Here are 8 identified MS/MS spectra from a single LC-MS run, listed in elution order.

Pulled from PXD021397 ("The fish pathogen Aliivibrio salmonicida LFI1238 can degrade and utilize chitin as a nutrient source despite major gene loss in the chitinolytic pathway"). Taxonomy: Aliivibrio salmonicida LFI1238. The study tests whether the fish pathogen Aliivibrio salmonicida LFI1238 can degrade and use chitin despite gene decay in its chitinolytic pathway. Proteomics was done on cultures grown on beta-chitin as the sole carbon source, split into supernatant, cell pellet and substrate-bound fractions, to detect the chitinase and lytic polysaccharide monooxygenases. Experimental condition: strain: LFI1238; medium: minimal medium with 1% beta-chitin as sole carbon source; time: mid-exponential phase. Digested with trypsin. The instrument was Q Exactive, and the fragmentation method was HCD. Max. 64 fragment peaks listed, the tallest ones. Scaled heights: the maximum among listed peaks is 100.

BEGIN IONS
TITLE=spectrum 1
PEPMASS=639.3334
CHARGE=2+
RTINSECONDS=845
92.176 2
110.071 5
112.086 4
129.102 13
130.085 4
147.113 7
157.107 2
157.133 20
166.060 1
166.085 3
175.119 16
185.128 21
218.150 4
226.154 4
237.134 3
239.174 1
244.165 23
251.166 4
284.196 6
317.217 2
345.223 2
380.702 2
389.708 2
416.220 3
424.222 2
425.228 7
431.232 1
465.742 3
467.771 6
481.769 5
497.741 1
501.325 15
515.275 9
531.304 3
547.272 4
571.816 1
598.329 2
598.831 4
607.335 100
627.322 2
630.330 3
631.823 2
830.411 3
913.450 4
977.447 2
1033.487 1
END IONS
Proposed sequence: AIVM(+15.99)GSSDGLRR
How sure: strong
Alternatives: -
Ion assignments: imm(R-NH3) 112.086, y1-H2O 157.107, a2 157.133, y1 175.119, b2 185.128, b3 284.196, y8^2+ 424.222, b4 431.232, y9-CH4SO^2+ 465.742, y9^2+ 497.741, y4 501.325, y10-CH4SO^2+ 515.275, y10^2+ 547.272, p-CH4SO^2+ 607.335, p-H2O^2+ 630.330, y8-NH3 830.411, y9-NH3 977.447

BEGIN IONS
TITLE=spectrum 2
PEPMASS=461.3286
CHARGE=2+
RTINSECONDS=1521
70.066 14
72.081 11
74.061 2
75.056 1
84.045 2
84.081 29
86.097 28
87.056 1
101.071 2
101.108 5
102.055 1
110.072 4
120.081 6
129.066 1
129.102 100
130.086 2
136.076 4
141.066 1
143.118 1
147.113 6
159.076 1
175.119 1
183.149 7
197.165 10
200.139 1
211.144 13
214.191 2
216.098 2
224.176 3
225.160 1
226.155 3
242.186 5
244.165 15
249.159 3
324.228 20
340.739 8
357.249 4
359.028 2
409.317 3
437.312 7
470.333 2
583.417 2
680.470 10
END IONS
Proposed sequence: KIPLILPK
How sure: very strong
Alternatives: -
Ion assignments: imm(P) 70.066, imm(K-NH3) 84.081, imm(L/I) 86.097, a1 101.108, y1-H2O 129.102, y1-NH3 130.086, y1 147.113, a2 214.191, b2-H2O 224.176, b2-NH3 225.160, y2-H2O 226.155, b2 242.186, y2 244.165, internal IPL 324.228, y6^2+ 340.739, y3 357.249, internal IPLI 437.312, y4 470.333, y5 583.417, y6 680.470

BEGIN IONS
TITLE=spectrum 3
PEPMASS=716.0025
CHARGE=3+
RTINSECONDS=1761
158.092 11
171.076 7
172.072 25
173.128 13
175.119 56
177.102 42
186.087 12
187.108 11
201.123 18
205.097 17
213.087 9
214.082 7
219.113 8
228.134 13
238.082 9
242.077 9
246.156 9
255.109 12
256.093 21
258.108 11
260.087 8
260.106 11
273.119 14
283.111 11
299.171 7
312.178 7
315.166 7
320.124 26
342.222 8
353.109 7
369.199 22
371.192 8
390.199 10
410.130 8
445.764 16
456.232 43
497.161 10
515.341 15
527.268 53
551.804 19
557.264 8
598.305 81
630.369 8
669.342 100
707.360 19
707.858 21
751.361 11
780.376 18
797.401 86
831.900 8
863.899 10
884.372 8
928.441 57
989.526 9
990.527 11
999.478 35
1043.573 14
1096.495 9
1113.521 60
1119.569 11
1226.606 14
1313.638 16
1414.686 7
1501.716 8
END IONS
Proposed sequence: NGTDGSLSTSINAMQAAASGHR
How sure: very strong
Alternatives: -
Ion assignments: y1-NH3 158.092, b2 172.072, internal SL-CO 173.128, y1 175.119, internal NA 186.087, internal SL 201.123, internal IN 228.134, internal DGS-H2O 242.077, b3-H2O 255.109, b3-NH3 256.093, internal DGS 260.087, internal MQ 260.106, b3 273.119, internal INA 299.171, y2 312.178, internal SIN 315.166, y3 369.199, y8-H2O^2+ 390.199, y4 456.232, y5 527.268, y11^2+ 557.264, y6 598.305, y7 669.342, y15^2+ 751.361, y8-NH3 780.376, y8 797.401, y9 928.441, y10 999.478, y11-NH3 1096.495, y11 1113.521, y12 1226.606, y13 1313.638, y14 1414.686, y15 1501.716

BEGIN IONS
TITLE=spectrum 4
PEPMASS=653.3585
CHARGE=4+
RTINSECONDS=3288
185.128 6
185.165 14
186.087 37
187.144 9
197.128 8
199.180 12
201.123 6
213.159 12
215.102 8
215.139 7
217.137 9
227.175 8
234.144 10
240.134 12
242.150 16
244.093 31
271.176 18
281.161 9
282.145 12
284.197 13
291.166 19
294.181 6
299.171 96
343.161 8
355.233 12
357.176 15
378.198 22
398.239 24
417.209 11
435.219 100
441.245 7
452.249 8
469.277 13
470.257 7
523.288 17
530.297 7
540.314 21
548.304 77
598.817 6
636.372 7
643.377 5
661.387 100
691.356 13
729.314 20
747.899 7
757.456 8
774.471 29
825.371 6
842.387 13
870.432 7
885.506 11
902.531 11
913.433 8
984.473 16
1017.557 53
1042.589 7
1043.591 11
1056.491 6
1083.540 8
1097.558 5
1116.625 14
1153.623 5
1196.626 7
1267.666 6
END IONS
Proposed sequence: NALVAALGEDKANNLVDQILLGSGSK
How sure: very strong
Alternatives: -
Ion assignments: internal AL 185.128, internal LV-CO 185.165, b2 186.087, internal IL-CO 199.180, internal LV 213.159, internal VD 215.102, internal IL 227.175, y2 234.144, internal QI 242.150, internal DQ 244.093, a3 271.176, b3-H2O 281.161, b3-NH3 282.145, internal ALV 284.197, y3 291.166, b3 299.171, internal VDQ 343.161, internal QIL 355.233, internal DQI 357.176, y4 378.198, b4 398.239, y5-H2O 417.209, y5 435.219, internal NNLV 441.245, b5-NH3 452.249, b5 469.277, b6-NH3 523.288, y6-H2O 530.297, b6 540.314, y6 548.304, b7-NH3 636.372, y7-H2O 643.377, y7 661.387, b14^2+ 691.356, b15^2+ 747.899, y8 774.471, y9-NH3 885.506, y9 902.531, y10 1017.557, y11 1116.625, b12 1153.623, b13 1267.666

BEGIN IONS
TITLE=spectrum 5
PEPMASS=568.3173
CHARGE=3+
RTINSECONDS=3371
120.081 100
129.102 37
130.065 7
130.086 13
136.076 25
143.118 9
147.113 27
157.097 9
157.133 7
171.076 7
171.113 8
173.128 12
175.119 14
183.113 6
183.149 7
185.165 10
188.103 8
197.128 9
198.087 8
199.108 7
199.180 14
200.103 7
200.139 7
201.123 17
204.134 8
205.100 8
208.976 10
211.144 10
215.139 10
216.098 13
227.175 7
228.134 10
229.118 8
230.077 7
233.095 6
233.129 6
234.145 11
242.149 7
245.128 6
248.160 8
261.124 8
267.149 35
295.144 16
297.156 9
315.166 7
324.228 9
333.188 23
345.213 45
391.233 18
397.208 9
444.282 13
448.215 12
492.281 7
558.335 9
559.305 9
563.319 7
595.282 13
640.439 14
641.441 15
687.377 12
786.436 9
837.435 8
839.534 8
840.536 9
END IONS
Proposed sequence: NTVFTLLQNLDVPTK
How sure: very strong
Alternatives: -
Ion assignments: imm(F) 120.081, y1-H2O 129.102, y1-NH3 130.086, y1 147.113, a2 188.103, b2-H2O 198.087, b2 216.098, y2 248.160, b3-H2O 297.156, b3 315.166, y3 345.213, y4 444.282, y5 559.305, y7 786.436

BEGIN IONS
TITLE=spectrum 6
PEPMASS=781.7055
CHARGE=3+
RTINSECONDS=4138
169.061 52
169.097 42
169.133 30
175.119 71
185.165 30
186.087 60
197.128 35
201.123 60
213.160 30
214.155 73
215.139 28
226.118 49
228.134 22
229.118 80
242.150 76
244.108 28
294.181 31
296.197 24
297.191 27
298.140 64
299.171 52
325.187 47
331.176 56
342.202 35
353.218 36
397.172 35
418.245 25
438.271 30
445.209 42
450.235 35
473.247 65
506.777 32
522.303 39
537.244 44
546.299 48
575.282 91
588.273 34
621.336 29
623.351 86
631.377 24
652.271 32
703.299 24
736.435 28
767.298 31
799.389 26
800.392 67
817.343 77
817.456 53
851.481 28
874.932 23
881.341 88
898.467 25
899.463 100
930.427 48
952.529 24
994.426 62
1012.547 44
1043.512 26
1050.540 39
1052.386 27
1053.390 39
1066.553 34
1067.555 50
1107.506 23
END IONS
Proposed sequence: MKDDEWMDILDTNLTSIFR
How sure: strong
Alternatives: -
Ion assignments: y1 175.119, y3-NH3 418.245, y4 522.303, y5 623.351, y6 736.435, y9 1066.553

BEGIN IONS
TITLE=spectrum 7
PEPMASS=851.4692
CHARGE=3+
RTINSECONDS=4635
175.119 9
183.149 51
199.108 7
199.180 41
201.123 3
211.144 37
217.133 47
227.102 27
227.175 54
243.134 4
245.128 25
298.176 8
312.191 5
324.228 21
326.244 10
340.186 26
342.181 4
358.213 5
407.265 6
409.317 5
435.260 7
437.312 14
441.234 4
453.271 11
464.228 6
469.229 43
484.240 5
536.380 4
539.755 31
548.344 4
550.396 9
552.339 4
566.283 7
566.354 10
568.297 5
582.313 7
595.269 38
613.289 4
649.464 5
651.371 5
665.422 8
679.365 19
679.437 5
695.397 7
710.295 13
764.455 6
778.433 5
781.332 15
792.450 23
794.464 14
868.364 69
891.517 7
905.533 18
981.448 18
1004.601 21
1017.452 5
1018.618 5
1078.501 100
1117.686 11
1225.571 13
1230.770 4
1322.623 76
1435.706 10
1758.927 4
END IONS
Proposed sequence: LIVPEIEPLILPFPISADMSAMR
How sure: very strong
Alternatives: -
Ion assignments: y1 175.119, internal PL-CO 183.149, internal PE-CO 199.108, a2 199.180, internal IS 201.123, internal PL 211.144, internal PF-CO 217.133, internal PE 227.102, b2 227.175, internal EI 243.134, internal PF 245.128, internal PIS 298.176, internal PLI 324.228, b3 326.244, internal PEI 340.186, internal PFP 342.181, internal LPF 358.213, internal PLIL 437.312, internal IEPL 453.271, y4 464.228, internal PEIE 469.229, internal PISAD 484.240, y10^2+ 539.755, b5 552.339, internal PEIEP 566.283, y5 595.269, y11^2+ 613.289, b6 665.422, internal PEIEPL 679.365, y6 710.295, y7 781.332, b7 794.464, y8 868.364, b8 891.517, y9 981.448, b9 1004.601, y10 1078.501, b10 1117.686, y11 1225.571, b11 1230.770, y12 1322.623, y13 1435.706, y16 1758.927

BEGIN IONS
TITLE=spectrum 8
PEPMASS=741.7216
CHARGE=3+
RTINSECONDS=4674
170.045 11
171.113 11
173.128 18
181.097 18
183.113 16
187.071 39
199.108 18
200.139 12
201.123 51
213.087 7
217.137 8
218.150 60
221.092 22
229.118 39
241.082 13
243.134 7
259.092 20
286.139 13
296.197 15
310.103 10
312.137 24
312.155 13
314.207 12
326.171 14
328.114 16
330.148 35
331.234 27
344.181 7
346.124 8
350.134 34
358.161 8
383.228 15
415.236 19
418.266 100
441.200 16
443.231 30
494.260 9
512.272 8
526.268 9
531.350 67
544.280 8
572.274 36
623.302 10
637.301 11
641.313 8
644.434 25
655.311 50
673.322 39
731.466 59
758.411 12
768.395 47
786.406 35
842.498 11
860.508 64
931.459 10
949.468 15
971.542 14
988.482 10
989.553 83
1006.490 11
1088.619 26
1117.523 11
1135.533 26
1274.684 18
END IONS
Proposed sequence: PTMIETLYGEVEESILSIAK
How sure: very strong
Alternatives: -
Ion assignments: a2 171.113, b2-H2O 181.097, internal GE 187.071, b2 199.108, y2-H2O 200.139, y2-NH3 201.123, y2 218.150, internal YG 221.092, internal EV 229.118, internal EE-H2O 241.082, internal IE 243.134, internal EE 259.092, internal GEV 286.139, b3-H2O 312.137, y3-NH3 314.207, internal IET-H2O 326.171, internal EES-H2O 328.114, b3 330.148, y3 331.234, internal IET 344.181, internal EES 346.124, internal YGE 350.134, internal EVE 358.161, a4 415.236, y4 418.266, b4 443.231, y5 531.350, a5 544.280, b5 572.274, y6 644.434, b6-H2O 655.311, b6 673.322, y7 731.466, a7 758.411, b7-H2O 768.395, b7 786.406, y8-H2O 842.498, y8 860.508, b8-H2O 931.459, b8 949.468, y9-H2O 971.542, b9-H2O 988.482, y9 989.553, b9 1006.490, y10 1088.619, b10-H2O 1117.523, b10 1135.533, y12 1274.684